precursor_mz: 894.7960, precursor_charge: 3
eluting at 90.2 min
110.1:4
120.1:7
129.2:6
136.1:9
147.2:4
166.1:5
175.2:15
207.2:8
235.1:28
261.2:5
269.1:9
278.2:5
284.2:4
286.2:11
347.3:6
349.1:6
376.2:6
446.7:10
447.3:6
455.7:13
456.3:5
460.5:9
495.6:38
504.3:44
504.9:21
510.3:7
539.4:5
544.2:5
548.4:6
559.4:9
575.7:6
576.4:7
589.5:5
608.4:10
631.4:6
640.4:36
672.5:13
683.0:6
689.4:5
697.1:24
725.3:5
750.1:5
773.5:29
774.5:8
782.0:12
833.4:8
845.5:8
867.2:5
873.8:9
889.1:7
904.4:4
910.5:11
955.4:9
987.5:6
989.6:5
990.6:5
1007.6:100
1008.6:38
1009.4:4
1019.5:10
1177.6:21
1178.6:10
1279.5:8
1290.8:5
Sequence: ERPGVM[Oxidation]FADMELIGIPHTIVLGDR (confidence 50%) or ERPGVM[Oxidation]FADMELIGIPHTIVIGDR (confidence 50%)
Observed mass: 2681.366 Da
Peak identities under the best match:
immonium H	110.1
immonium F	120.1
y1+	175.2
b2-NH3+	269.1
b2+	286.2
y3+	347.3
y8++	455.7
y9++	504.3
b9++	510.3
b5+	539.4
y5+	559.4
b10++	575.7
y11++	589.5
b11++	640.4
y6+	672.5
b12++	697.1
y7+	773.5
y7+ M+1	774.5
b14++	782.0
b7+	833.4
b8+	904.4
y8+	910.5
b17++	955.4
y9-H2O+	989.6
y9+	1007.6
y9+ M+1	1008.6
b9+	1019.5
y11+	1177.6
y11+ M+1	1178.6
b11+	1279.5
y12+	1290.8

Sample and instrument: Sample conditions: organism: Salmonella enterica serovar Typhimurium; material: cells; medium: M9CA medium with glucose. Digestion: trypsin. Instrument used: Orbitrap Fusion Lumos. Fragment m/z values are accurate only to about 0.5.